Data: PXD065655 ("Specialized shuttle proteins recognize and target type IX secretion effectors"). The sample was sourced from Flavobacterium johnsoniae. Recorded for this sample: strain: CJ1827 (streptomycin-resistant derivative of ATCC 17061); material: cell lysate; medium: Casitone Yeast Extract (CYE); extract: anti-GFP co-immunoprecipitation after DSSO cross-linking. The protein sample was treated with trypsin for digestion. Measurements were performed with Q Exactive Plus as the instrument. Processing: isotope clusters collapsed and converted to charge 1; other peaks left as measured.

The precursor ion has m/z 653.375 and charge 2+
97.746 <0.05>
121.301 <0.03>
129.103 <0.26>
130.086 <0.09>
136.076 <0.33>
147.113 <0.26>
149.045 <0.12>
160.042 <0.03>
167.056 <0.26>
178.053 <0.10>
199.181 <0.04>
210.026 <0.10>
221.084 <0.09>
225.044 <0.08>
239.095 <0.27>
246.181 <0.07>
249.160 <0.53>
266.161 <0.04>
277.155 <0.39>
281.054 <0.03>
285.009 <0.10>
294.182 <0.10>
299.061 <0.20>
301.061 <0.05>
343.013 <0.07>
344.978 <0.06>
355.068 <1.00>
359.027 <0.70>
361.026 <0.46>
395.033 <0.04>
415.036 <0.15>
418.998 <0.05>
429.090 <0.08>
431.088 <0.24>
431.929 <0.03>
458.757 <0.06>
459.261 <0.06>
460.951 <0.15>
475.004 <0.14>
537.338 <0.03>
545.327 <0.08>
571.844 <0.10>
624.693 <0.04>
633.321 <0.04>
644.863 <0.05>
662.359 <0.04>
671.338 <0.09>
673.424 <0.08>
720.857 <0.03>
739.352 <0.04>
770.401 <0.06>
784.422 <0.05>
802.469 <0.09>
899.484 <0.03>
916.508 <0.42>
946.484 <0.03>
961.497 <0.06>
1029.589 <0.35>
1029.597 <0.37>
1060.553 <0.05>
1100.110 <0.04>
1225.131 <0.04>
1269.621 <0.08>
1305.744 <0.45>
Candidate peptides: {"YLINEKGELVK": "firm"}
Modifications: none
Elemental formula: C60H100N14O18
Calculated mass: 1304.7340 Da
Share of listed intensity explained: 39%
Cleavages seen: 8 of 10
Order taken from the database: G7-L9
Fragment assignments: 129.103 y(1)-H2O, 130.086 y(1)-NH3, 136.076 Imm-Y, 147.113 y(1), 246.181 y(2), 249.160 a(2), 277.155 b(2), 458.757 y(8)++, 459.261 y(8)++ 13C, 545.327 y(5), 571.844 y(10)++, 633.321 b(5), 644.863 p-NH3++, 673.424 y(6), 802.469 y(7), 899.484 y(8)-NH3, 916.508 y(8), 1029.597 y(9), 1060.553 b(9), 1305.744 p